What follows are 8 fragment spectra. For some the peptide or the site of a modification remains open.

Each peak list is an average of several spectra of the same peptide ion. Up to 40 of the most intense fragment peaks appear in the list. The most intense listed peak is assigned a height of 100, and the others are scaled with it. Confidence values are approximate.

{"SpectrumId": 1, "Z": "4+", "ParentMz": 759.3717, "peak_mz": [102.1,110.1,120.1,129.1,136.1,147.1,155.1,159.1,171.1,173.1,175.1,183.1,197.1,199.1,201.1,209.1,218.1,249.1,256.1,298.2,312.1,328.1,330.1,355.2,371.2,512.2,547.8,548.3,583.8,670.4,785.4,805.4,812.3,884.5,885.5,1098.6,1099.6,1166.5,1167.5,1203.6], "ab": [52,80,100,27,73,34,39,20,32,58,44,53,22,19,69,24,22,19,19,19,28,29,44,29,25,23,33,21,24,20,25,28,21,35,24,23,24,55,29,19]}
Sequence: EAEFPTGIM(+15.99)LEQHAIAIPHC(+162.05)EAIHAK
Match confidence: 90%
Monoisotopic mass: 3033.4576 Da; Protein match: PTS system galactitol-specific EIIA component (gatA, P69828); Location: 44-69
Assignments:
ion	m/z
a1	102.1
immonium H	110.1
immonium F	120.1
y1-H2O	129.1
y1	147.1
a2	173.1
b2-H2O	183.1
b2	201.1
y2	218.1
b3-H2O	312.1
b3	330.1
y3	355.2
y9	1167.5

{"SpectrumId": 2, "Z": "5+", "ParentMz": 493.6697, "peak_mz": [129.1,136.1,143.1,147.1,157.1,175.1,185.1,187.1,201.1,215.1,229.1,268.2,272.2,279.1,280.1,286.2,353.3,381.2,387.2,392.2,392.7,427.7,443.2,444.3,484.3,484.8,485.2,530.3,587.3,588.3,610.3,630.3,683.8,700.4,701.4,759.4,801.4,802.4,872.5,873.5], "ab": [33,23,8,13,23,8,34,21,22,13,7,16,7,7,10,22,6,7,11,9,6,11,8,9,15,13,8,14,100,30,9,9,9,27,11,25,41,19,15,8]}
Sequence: YDKPQAADSTPKPQLKPQPVQK
Match confidence: 45%
Competing matches: something unlisted [55%]
Assignments:
ion	m/z
y1-H2O	129.1
immonium Y	136.1
y1	147.1
b2	279.1
b13^2	700.4
b8-NH3 or y16-H2O^2	872.5

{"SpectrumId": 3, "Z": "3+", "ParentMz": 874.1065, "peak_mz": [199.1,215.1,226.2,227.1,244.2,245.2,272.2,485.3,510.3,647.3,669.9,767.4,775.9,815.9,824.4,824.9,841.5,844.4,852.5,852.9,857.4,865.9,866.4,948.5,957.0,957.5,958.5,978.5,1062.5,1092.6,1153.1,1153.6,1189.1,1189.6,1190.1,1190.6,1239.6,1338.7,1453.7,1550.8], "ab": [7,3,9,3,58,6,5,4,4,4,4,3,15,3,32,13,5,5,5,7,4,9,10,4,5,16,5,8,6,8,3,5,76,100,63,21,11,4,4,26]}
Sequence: YWDVELREIPMRPGQLFMDPK
Match confidence: 60%
Competing matches: something unlisted [40%]
Assignments:
ion	m/z
y2-H2O	226.2
y2	244.2
b19^2	1189.1

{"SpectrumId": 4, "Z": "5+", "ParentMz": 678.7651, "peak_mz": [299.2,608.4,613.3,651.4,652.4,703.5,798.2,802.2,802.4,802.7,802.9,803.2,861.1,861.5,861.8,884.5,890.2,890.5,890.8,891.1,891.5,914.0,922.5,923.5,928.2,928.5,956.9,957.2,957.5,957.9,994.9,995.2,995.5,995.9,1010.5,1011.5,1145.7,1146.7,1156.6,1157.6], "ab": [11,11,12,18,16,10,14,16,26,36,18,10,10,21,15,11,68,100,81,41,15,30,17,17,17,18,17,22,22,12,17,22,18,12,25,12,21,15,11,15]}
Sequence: YLHTLHTMGPAPEPN(+0.98)LTILWSEALPIAFKK
Match confidence: 60%
Competing matches: something unlisted [40%]
Assignments:
ion	m/z
y6	703.5
b18^2	994.9

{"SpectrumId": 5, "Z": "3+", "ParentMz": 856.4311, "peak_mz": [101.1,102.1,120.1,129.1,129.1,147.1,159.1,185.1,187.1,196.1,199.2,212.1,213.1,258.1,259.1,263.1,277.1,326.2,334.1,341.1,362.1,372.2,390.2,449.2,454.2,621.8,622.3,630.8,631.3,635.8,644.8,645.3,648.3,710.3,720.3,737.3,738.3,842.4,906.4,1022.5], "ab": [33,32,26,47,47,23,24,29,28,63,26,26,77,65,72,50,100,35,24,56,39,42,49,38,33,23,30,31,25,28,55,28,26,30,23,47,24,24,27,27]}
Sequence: GAELANSFKPDVIIALGGGSPM(+15.99)DAAK with a sodium ion in place of a proton (+21.982 Da); the site is not settled
Match confidence: 60%
Competing matches: something unlisted [40%]
Assignments:
ion	m/z
a2	101.1
immonium F	120.1
b2	129.1
b3	258.1
y15-H2O^2	710.3
b19^2	906.4

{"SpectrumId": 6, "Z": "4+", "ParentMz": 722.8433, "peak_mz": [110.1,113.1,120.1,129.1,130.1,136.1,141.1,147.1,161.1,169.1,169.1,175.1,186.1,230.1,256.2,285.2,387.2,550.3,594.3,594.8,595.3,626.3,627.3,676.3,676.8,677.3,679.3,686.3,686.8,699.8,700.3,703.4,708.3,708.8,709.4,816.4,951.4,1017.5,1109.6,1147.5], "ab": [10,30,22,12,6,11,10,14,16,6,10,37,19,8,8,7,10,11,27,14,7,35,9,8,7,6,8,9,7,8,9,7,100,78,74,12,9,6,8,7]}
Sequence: GIPADK(+100.02)ISARGMGESNPVTGNTC(+57.02)DNVK
Match confidence: 60%
Competing matches: something unlisted [40%]
Assignments:
ion	m/z
y1-H2O	129.1
y1	147.1
b17^3	594.8
y13^2	703.4
b10	1109.6

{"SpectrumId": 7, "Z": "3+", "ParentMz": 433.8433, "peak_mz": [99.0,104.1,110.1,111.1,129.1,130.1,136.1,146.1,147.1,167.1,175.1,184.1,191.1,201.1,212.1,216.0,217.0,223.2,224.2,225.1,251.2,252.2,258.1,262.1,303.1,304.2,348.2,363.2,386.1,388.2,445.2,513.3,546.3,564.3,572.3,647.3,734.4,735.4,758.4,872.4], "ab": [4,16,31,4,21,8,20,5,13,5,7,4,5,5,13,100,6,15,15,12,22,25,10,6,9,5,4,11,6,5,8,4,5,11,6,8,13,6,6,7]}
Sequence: YS(+79.97)PNWSHSNK
Match confidence: 95%
Monoisotopic mass: 1298.5081 Da; Protein match: Cytochrome bo(3) ubiquinol oxidase subunit 2 (cyoA, P0ABJ1); Location: 78-87
Assignments:
ion	m/z
immonium H	110.1
y1-H2O	129.1
immonium Y	136.1
y1	147.1
a2	303.1
y3	348.2
y5	572.3
y6	758.4
y7	872.4

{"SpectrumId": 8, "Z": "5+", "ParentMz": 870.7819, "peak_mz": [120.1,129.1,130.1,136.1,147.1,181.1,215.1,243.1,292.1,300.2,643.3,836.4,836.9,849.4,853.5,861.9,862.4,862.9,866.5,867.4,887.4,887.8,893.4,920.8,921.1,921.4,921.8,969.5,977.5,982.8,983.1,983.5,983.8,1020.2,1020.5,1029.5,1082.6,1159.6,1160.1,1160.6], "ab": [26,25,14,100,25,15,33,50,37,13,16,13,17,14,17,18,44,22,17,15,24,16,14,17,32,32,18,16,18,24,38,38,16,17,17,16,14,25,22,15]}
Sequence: YDN(+0.98)HLLEDYTEEEFKQM(+15.99)DTFIDHDRDM(+15.99)TFSYAAVK
Match confidence: 30%
Competing matches: YDNHLLEDYTEEEFKQ(+0.98)M(+15.99)DTFIDHDRDM(+15.99)TFSYAAVK [25%]; something unlisted [45%]
The doubt is over which residue is modified.
Assignments under the best match:
ion	m/z
immonium F	120.1
y1-H2O	129.1
immonium Y	136.1
y1	147.1
y3-NH3	300.2
y14^2	836.4
b8-H2O	983.5
y25^3	1029.5
b18^2	1159.6

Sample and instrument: Taxon: Escherichia coli. Fragmentation used: HCD. Fragment masses are of low resolution, good to about 0.5 m/z.